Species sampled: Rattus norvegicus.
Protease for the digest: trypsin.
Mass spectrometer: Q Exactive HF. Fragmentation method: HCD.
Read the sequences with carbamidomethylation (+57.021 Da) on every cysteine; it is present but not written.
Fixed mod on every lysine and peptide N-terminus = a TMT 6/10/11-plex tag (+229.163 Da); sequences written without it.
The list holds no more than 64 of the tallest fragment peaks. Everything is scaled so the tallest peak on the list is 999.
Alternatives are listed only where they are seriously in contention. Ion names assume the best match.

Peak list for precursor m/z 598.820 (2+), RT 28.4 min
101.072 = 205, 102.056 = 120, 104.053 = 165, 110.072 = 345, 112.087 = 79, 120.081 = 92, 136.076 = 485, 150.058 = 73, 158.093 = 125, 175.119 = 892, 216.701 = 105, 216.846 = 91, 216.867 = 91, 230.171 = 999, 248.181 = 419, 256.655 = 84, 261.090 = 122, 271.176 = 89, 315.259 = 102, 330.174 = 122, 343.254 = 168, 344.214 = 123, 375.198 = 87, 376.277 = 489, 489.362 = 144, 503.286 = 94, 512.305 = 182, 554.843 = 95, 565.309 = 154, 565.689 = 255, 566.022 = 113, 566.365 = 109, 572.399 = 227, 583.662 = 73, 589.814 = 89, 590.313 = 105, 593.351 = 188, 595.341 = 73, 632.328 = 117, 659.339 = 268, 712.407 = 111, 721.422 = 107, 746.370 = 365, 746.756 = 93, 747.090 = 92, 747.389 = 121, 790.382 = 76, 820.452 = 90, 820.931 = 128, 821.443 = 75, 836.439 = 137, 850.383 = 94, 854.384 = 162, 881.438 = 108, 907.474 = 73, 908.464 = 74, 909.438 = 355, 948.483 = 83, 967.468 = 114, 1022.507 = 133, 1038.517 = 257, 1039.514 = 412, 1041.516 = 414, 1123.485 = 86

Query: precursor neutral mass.
M = (m/z − 1.00728) × 2 = 1195.625 Da.

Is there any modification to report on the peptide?
No, none.

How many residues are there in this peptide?
It contains 7 residues.

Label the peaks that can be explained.
whole tag at 230.171, y1 at 175.119, Imm-Y at 136.076, b4 at 746.370, b5 at 909.438, b1 at 343.254, y6 at 854.384, y4 at 565.309, b6 at 1022.507, y1-NH3 at 158.093, Imm-E at 102.056, b3 at 632.328, a5 at 881.438, prec-H2O++ 13C at 590.313, a1 at 315.259, b2 at 503.286, prec-H2O++ at 589.814, y2-NH3 at 271.176, Imm-R-NH3 at 112.087

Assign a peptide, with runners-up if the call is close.
1. LCENYIR (prob. 0.99)

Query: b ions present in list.
b1, b2, b3, b4, b5 and b6.